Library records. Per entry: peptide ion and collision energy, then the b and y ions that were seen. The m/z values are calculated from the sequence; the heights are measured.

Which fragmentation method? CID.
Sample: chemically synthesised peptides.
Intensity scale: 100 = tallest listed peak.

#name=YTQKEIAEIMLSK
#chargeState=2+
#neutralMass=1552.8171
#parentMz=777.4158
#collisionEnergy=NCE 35
          No.   mass/charge Rel. Int. (%)    annotation
=======================================================
            1       234.145             5          y(2)
            2       265.118             2          b(2)
            3       347.229            14          y(3)
            4       382.203             1       b(6)^2+
            5       393.177             3          b(3)
            6       396.220             1       y(7)^2+
            7       478.269            35          y(4)
            8       482.243             5       b(8)^2+
            9       517.284             4       y(9)^2+
           10       521.272             9          b(4)
           11       538.785             3       b(9)^2+
           12       581.331            12      y(10)^2+
           13       591.353            32          y(5)
           14       604.305             3      b(10)^2+
           15       645.360            23      y(11)^2+
           16       650.314            36          b(5)
           17       695.884            27      y(12)^2+
           18       704.363             3      b(12)^2+
           19       720.396            25          y(6)
           20       763.398            26          b(6)
           21       791.433            50          y(7)
           22       834.436            14          b(7)
           23       904.517            74          y(8)
           24       963.478            23          b(8)
           25      1033.560           100          y(9)
           26      1076.562            23          b(9)
           27      1161.655            57         y(10)
           28      1207.603            15         b(10)
           29      1289.713            14         y(11)
           30      1320.687            22         b(11)
           31      1407.719            10         b(12)

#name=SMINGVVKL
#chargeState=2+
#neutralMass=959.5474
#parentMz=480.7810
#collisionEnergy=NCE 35
          No.   mass/charge Rel. Int. (%)    annotation
=======================================================
            1       219.080            18          b(2)
            2       258.181             1       y(5)^2+
            3       260.197            16          y(2)
            4       315.203             1       y(6)^2+
            5       332.164             8          b(3)
            6       359.265            12          y(3)
            7       371.745             7       y(7)^2+
            8       415.234           100       b(8)^2+
            9       437.265            11       y(8)^2+
           10       446.207             5          b(4)
           11       458.334            32          y(4)
           12       503.228             1          b(5)
           13       515.355             5          y(5)
           14       602.297            11          b(6)
           15       629.398            17          y(6)
           16       701.365            31          b(7)
           17       742.482            32          y(7)
           18       829.460            25          b(8)
           19       873.523             1          y(8)

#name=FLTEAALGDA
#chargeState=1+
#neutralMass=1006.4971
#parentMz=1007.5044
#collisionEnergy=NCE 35
          No.   mass/charge Rel. Int. (%)    annotation
=======================================================
            1       362.207             1          b(3)
            2       375.187             3          y(4)
            3       446.225             4          y(5)
            4       491.250             2          b(4)
            5       517.262             9          y(6)
            6       562.287            10          b(5)
            7       633.324            44          b(6)
            8       646.304             5          y(7)
            9       746.408            86          b(7)
           10       747.352            10          y(8)
           11       803.430            38          b(8)
           12       860.436             1          y(9)
           13       918.457           100          b(9)

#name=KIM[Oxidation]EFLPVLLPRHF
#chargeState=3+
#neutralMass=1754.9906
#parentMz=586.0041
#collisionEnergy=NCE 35
          No.   mass/charge Rel. Int. (%)    annotation
=======================================================
            1       166.086             1          y(1)
            2       195.114             1       b(3)^2+
            3       230.127             1       y(3)^2+
            4       242.186             1          b(2)
            5       278.653             7       y(4)^2+
            6       303.145             1          y(2)
            7       333.170             1       b(5)^2+
            8       335.195             6       y(5)^2+
            9       389.712             3       b(6)^2+
           10       391.737             7       y(6)^2+
           11       438.238            16       b(7)^2+
           12       441.271             1       y(7)^2+
           13       459.246             1          y(3)
           14       487.773             6       b(8)^2+
           15       489.798            23       y(8)^2+
           16       518.264             3          b(4)
           17       544.315            12       b(9)^2+
           18       546.340             3       y(9)^2+
           19       556.299           100          y(4)
           20       600.857             6      b(10)^2+
           21       619.874             1      y(10)^2+
           22       649.383             1      b(11)^2+
           23       665.333             7          b(5)
           24       669.383            28          y(5)
           25       684.395             2      y(11)^2+
           26       727.434             4      b(12)^2+
           27       757.913             5      y(12)^2+
           28       778.417            40          b(6)
           29       782.467            34          y(6)
           30       795.963            14      b(13)^2+
           31       814.455            10      y(13)^2+
           32       875.470             1          b(7)
           33       881.536             5          y(7)
           34       974.538            26          b(8)
           35       978.588             7          y(8)
           36      1087.622            17          b(9)
           37      1091.672             1          y(9)
           38      1200.706             2         b(10)
           39      1238.741             1         y(10)
           40      1367.783             1         y(11)

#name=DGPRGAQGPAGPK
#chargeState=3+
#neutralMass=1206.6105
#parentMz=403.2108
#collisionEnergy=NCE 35
          No.   mass/charge Rel. Int. (%)    annotation
=======================================================
            1       147.113             1          y(1)
            2       173.056             8          b(2)
            3       213.608             1       b(4)^2+
            4       235.142            16       y(5)^2+
            5       244.166             2          y(2)
            6       263.653            19       y(6)^2+
            7       270.108             2          b(3)
            8       277.638            19       b(6)^2+
            9       301.187            11          y(3)
           10       327.682            25       y(7)^2+
           11       341.667            61       b(7)^2+
           12       363.201             1       y(8)^2+
           13       370.178            16       b(8)^2+
           14       372.224             7          y(4)
           15       391.711            46       y(9)^2+
           16       418.704             1       b(9)^2+
           17       426.210             1          b(4)
           18       454.223             2      b(10)^2+
           19       469.277            34          y(5)
           20       482.733             1      b(11)^2+
           21       483.231             2          b(5)
           22       518.288            41      y(11)^2+
           23       526.298           100          y(6)
           24       531.260             4      b(12)^2+
           25       546.799             2      y(12)^2+
           26       554.268            14          b(6)
           27       654.357            12          y(7)
           28       682.327             5          b(7)
           29       725.394             1          y(8)
           30       739.348             3          b(8)
           31       782.416             1          y(9)
           32       907.438             1         b(10)

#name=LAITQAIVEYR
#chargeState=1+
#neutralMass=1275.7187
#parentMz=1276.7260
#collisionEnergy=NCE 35
          No.   mass/charge Rel. Int. (%)    annotation
=======================================================
            1       467.225            59          y(3)
            2       527.319            22          b(5)
            3       566.293            44          y(4)
            4       598.356           100          b(6)
            5       679.377            94          y(5)
            6       711.440            62          b(7)
            7       750.414            55          y(6)
            8       810.508            15          b(8)
            9       878.473            36          y(7)
           10       939.551            20          b(9)
           11       979.521            16          y(8)
           12      1092.605            11          y(9)
           13      1163.642            11         y(10)

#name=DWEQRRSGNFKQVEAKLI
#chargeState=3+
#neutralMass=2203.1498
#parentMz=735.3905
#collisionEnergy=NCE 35
          No.   mass/charge Rel. Int. (%)    annotation
=======================================================
            1       245.186             4          y(2)
            2       287.184             1       y(5)^2+
            3       302.114             1          b(2)
            4       358.162             1       b(5)^2+
            5       373.281             4          y(3)
            6       431.156             2          b(3)
            7       436.212             2       b(6)^2+
            8       444.318             9          y(4)
            9       464.795             1       y(8)^2+
           10       479.728             1       b(7)^2+
           11       508.239             1       b(8)^2+
           12       559.215             2          b(4)
           13       565.260             2       b(9)^2+
           14       573.361             2          y(5)
           15       595.351             1      y(10)^2+
           16       623.861             1      y(11)^2+
           17       638.794            13      b(10)^2+
           18       672.429             2          y(6)
           19       702.842            22      b(11)^2+
           20       715.316             7          b(5)
           21       745.428             1      y(13)^2+
           22       766.871             8      b(12)^2+
           23       800.488             2          y(7)
           24       816.406            13      b(13)^2+
           25       823.478             9      y(14)^2+
           26       871.417             1          b(6)
           27       880.927            87      b(14)^2+
           28       887.508             5      y(15)^2+
           29       916.445            78      b(15)^2+
           30       928.583             2          y(8)
           31       980.493           100      b(16)^2+
           32      1037.035            25      b(17)^2+
           33      1045.069             2      y(17)^2+
           34      1075.651             1          y(9)
           35      1129.513             1          b(9)
           36      1189.694             1         y(10)
           37      1246.715             1         y(11)
           38      1333.747             1         y(12)
           39      1489.849             1         y(13)